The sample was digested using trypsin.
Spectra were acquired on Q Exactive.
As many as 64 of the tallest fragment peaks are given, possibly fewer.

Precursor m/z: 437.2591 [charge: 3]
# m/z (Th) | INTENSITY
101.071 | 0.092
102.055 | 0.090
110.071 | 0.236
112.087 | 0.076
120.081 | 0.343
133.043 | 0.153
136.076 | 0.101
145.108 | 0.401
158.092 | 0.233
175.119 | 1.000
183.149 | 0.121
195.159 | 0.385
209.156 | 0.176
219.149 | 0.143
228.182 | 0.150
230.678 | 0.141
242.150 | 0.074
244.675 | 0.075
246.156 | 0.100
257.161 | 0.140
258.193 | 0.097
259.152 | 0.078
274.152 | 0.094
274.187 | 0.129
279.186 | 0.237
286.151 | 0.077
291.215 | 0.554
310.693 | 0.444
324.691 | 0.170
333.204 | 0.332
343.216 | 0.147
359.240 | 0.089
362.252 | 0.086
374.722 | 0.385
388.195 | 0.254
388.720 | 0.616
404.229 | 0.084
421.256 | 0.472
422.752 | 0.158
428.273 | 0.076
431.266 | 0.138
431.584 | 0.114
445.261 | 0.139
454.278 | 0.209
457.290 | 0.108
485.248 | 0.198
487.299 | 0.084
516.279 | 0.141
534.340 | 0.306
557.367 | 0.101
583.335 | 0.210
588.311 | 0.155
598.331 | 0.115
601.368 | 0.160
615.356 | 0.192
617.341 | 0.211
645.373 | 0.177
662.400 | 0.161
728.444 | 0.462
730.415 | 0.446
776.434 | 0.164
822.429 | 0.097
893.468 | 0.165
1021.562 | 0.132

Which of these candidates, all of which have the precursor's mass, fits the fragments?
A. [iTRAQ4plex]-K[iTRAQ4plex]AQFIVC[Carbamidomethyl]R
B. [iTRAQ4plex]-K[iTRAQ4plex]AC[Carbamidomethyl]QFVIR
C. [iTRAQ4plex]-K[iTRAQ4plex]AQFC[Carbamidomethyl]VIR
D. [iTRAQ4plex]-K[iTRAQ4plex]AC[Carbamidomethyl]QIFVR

Answer: D
The number of matched b and y ions is 6 for A, 10 for B, 6 for C and 13 for D.

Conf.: almost certain, 99%
What each peak is: {"immonium Q": 101.071, "immonium R-NH3": 112.087, "immonium F": 120.081, "immonium C(cam)": 133.043, "intact tag": 145.108, "y_1-NH3": 158.092, "y_1": 175.119, "b_1 2+": 209.156, "b_2 2+": 244.675, "y_2-NH3": 257.161, "y_2": 274.187, "b_3 2+": 324.691, "b_4 2+": 388.720, "y_3-NH3": 404.229, "y_3": 421.256, "precursor-NH3 3+": 431.584, "b_5 2+": 445.261, "y_4": 534.340, "y_5-NH3": 645.373, "y_5": 662.400, "b_4": 776.434, "y_6": 822.429, "y_7": 893.468}